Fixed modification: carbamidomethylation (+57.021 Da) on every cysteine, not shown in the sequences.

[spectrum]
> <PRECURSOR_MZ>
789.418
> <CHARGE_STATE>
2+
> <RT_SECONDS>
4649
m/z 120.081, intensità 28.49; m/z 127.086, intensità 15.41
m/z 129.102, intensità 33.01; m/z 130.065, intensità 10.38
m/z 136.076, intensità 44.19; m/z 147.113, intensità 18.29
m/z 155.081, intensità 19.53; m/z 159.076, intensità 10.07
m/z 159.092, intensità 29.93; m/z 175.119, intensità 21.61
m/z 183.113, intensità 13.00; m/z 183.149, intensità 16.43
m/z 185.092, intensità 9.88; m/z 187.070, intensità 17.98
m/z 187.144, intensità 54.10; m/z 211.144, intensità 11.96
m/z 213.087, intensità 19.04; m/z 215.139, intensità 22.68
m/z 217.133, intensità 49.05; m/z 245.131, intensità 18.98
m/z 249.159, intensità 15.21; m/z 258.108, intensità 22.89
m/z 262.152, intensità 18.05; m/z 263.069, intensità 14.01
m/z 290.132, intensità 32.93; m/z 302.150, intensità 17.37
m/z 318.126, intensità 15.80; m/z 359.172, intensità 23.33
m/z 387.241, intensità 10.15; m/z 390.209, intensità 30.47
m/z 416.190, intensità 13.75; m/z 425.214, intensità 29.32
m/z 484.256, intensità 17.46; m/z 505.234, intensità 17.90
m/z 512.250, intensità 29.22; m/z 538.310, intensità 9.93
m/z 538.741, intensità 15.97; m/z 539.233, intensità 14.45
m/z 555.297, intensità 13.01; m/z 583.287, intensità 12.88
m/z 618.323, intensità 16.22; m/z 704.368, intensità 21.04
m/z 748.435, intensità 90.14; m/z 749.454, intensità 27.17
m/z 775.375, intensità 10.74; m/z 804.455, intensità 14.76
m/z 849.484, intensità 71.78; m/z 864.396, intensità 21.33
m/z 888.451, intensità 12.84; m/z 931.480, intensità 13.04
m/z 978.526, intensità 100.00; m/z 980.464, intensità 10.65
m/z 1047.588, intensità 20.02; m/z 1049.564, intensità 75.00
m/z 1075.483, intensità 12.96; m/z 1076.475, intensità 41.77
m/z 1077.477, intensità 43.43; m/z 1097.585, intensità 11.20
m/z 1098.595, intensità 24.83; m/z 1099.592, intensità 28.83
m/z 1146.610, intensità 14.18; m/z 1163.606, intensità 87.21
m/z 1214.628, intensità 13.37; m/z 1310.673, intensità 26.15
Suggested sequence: IGPFNAETPLIYSR (0.99)
Elemental formula: C73H112N18O21 | Matched intensity: 43% | Bond coverage: 10 of 13 | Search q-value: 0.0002 | Taxon: Dicentrarchus labrax | Observed mass: 1576.821 Da | Order not shown by the fragments: I1-G2, P9-I11
Matched peaks: 120.081: Imm-F; 136.076: Imm-Y; 175.119: y1; 262.152: y2; 302.150: int(GPF); 359.172: int(PFN); 416.190: int(GPFN); 425.214: y3; 512.250: b5-NH3; 583.287: b6-NH3; 704.368: y12(2+); 748.435: y6; 849.484: y7; 978.526: y8; 1049.564: y9; 1163.606: y10; 1310.673: y11

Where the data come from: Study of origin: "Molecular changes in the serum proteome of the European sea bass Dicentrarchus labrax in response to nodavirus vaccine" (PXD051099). Material from Dicentrarchus labrax was analysed. Sample details: material: blood serum. Digestion protease: trypsin. Spectra from Orbitrap Exploris 480.